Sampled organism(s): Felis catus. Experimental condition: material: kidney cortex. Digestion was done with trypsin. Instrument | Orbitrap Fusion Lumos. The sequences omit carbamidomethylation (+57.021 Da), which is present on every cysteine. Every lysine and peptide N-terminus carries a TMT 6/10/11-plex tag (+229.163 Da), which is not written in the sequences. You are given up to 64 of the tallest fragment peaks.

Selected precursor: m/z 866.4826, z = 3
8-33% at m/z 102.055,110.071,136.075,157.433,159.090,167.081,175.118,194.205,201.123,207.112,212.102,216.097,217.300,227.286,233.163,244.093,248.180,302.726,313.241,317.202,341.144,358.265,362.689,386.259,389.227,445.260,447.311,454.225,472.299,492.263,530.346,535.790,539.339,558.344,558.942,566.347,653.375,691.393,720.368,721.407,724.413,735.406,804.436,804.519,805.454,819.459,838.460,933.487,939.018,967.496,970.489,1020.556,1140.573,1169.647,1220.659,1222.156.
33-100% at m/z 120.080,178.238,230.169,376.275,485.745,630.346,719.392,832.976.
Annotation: 376.275: y1+ +K, 447.311: y2+ +A, 804.519: y5+ +PFL, 832.976: y12++, 939.018: y14++ +PD, 1020.556: y15++ +Y, 317.202: b1+ +S, 445.260: b2+ +Q, 558.344: b3+ +L, 721.407: b4+ +Y, 933.487: b6+ +PD, 358.265: y1-H2O+, 472.299: y6-NH3++, 530.346: a3+, 102.055: imm(E), 120.080: imm(F), 136.075: imm(Y), 230.169: cleaved tag
Candidate: SQLYPDVSLEEFRPFLAK - 90%
Bond coverage: 8 of 17
Protein: COMM domain-containing protein 1 (COMMD1, A0ABI7VR59)
Location: 36-53
Protein's organism: Felis catus
Observed mass: 2596.426 Da
Residues the ladder does not order: P5-D6, V7-R13, P14-L16